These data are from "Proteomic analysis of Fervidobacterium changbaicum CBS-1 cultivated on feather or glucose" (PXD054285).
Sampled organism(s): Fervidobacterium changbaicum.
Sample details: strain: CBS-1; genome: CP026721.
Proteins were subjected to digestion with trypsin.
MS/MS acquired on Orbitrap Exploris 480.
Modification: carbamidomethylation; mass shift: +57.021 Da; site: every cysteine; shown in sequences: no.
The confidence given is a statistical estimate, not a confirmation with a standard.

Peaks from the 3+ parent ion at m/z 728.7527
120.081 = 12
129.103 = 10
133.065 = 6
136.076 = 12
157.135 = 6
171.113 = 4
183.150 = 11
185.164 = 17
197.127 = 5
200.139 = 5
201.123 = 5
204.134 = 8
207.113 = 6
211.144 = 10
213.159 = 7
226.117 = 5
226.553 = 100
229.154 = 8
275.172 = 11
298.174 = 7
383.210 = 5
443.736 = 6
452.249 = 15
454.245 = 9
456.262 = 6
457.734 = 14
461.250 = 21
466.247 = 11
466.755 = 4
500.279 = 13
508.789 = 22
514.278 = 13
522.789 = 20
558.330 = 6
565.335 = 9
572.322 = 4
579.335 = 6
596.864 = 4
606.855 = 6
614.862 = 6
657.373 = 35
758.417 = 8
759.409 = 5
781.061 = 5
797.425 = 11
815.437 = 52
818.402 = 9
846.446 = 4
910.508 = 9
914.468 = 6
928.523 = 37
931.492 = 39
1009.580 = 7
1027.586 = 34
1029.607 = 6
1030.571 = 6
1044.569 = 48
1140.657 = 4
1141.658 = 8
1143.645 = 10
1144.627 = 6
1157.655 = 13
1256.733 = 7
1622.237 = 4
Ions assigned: 204.134 y2, 275.172 y3, 461.250 y4, 657.373 y6, 758.417 y7, 815.437 y8, 928.523 y9, 1027.586 y10, 1140.657 y11, 211.144 b2, 298.174 b3, 931.492 b8, 466.247 b8 2+, 1044.569 b9, 522.789 b9 2+, 1157.655 b10, 579.335 b10 2+, 1256.733 b11, 129.103 y1-H2O, 797.425 y8-H2O, 910.508 y9-H2O, 1009.580 y10-H2O, 914.468 b8-NH3, 457.734 b8-NH3 2+, 514.278 b9-NH3 2+, 183.150 a2, 171.113 internal IG, 185.164 internal IV-CO, 197.127 internal PV, 201.123 internal SL, 213.159 internal IV, 383.210 internal PVW, 454.245 internal PVWA, 136.076 immonium Y
Candidate peptides:
1. IPSLKDYNIIVIGTPVWAGK	0.99
Modifications: none
Calculated mass: 2183.2354 Da
Mass error: +0.4 ppm
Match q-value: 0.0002
Source protein: Flavodoxin (CBS1_09955, A0AAE5XCB7)
Organism: Fervidobacterium changbaicum